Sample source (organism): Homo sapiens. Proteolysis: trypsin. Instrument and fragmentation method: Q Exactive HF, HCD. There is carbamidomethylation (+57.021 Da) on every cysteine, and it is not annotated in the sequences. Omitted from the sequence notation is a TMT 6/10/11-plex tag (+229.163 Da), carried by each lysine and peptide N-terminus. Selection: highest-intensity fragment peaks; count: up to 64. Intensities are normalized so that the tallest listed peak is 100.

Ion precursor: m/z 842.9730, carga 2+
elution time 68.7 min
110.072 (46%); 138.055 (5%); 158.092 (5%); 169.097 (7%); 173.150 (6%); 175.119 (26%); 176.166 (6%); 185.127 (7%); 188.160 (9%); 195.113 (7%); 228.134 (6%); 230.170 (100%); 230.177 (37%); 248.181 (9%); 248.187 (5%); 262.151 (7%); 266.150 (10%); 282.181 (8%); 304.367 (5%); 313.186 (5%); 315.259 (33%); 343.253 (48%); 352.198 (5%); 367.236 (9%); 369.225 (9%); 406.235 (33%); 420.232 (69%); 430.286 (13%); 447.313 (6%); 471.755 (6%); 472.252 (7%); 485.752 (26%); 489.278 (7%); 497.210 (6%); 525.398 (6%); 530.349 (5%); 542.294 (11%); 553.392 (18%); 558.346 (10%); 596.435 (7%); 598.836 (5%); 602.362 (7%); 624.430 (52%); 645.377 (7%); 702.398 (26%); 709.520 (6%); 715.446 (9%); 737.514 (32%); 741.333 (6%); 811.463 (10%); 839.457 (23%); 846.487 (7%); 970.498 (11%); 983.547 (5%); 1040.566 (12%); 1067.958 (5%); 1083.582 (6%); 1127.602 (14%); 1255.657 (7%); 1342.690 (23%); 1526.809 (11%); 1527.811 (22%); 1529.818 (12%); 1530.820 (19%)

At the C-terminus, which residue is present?
Arginine, symbol R.

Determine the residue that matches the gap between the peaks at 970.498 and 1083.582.
The gap comes to 113.084. The residue that fits is leucine or isoleucine (L/I), residue mass 113.084.

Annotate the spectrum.
y1 +R (175.119) | y2 +S (262.151) | y4 +NL (489.278) | y5 +L (602.362) | y6 +L (715.446) | y7 +M (846.487) | y8 +H (983.547) | y9 +G (1040.566) | y10 +S (1127.602) | y11 +Q (1255.657) | y12 +S (1342.690) | b1 +L (343.253) | b2 +S (430.286) | b3 +Q (558.346) | b4 +S (645.377) | b5 +G (702.398) | b6 +H (839.457) | b6++ (420.232) | b7 +M (970.498) | b7++ (485.752) | b8 +L (1083.582) | b8++ (542.294) | b9++ +L (598.836) | y1-NH3 (158.092) | y4-NH3 (472.252) | a1 (315.259) | a3 (530.349) | a6 (811.463) | LN internal (228.134) | imm(H) (110.072) | cleaved tag (230.170)

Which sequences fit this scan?
LSQSGHMLLNLSR
Reliability: secure, 99%
Close rivals: nothing close

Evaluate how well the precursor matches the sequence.
From the calculated m/z, 842.9719, an error of +1.3 ppm follows.

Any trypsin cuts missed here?
Missed cleavages: none.

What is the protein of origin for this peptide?
RANBP2-like and GRIP domain-containing protein 1 (RGPD1, P0DJD0), residues 343 to 355 (shared; other genes: 4).